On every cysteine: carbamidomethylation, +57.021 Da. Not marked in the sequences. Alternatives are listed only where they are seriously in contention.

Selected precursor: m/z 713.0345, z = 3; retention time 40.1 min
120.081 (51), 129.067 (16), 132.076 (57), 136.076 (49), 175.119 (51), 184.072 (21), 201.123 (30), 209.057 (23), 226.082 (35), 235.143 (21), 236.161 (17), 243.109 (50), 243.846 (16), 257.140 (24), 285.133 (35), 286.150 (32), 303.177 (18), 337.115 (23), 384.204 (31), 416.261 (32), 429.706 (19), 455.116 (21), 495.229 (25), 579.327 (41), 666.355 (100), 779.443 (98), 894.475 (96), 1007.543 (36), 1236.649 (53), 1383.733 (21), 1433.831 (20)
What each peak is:
mz,ion
120.08,immonium F
136.08,immonium Y
175.12,y1
201.12,internal LS
226.08,b2-NH3
243.11,b2
257.14,internal HF-CO
285.13,internal HF
286.15,y2-NH3
303.18,y2
384.20,internal FVH
416.26,y3
579.33,y4
666.36,y5
779.44,y6
894.48,y7
1007.54,y8
1236.65,y10
1383.73,y11
Top hit: NQQFVHFTQLDLSYLQR
Match confidence: 99%
PTMs: none
Theoretical neutral mass: 2136.0752 Da
Precursor error: +3.0 ppm
Explained intensity: 76%
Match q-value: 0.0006
Protein: Alpha-1,3-mannosyl-glycoprotein 2-beta-N-acetylglucosaminyltransferase (MGAT1, P26572)
Position in protein: 335-351
Protein's organism: Homo sapiens
Precursor neutral mass: 2136.082 Da
Order not shown by the fragments: N1-Q2, Q3-H6, T8-Q9

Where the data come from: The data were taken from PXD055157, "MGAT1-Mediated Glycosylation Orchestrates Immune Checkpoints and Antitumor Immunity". Sample: Homo sapiens. Sample details: strain: MDA-MB-468; material: cell lysate; extract: anti-Flag immunopurification, on-bead digest. The proteins had been digested by trypsin. The peptide ions were fragmented by HCD; the mass spectrometer was Q Exactive Plus.